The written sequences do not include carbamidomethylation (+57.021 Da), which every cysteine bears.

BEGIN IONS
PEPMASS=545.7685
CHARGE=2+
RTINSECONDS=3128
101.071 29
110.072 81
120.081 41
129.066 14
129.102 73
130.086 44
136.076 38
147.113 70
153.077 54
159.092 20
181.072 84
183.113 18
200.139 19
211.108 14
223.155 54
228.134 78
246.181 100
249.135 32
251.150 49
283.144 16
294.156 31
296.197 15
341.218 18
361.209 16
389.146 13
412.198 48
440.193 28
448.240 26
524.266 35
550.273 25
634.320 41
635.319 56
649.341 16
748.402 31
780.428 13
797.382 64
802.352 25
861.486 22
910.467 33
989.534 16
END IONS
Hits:
#1 (+43.01)-HIYWSDVK (0.99)
Modifications: carbamylation on the N-terminus; Elemental formula: C51H71N13O14; Monoisotopic mass: 1089.5243 Da; Error: -1.7 ppm; Backbone bonds with an ion: 7 of 7; Protein match: Low-density lipoprotein receptor-related protein 2 (LRP2, P98164); Protein positions: 4155-4162; Protein's organism: Homo sapiens
Interpreted peaks:
- imm. H, 110.072
- y1-18, 129.102
- y1-17, 130.086
- imm. Y, 136.076
- y1, 147.113
- a1, 153.077
- imm. W, 159.092
- b1, 181.072
- y2, 246.181
- b2, 294.156
- y3, 361.209
- internal WSD, 389.146
- y4, 448.240
- y5, 634.320
- y6, 797.382
- y7, 910.467

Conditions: Sample origin: Homo sapiens. Sample conditions: material: kidney tissue; method: LC-MS/MS, Q Exactive HF. Cleavage enzyme: trypsin. Note that fragmentation was by HCD.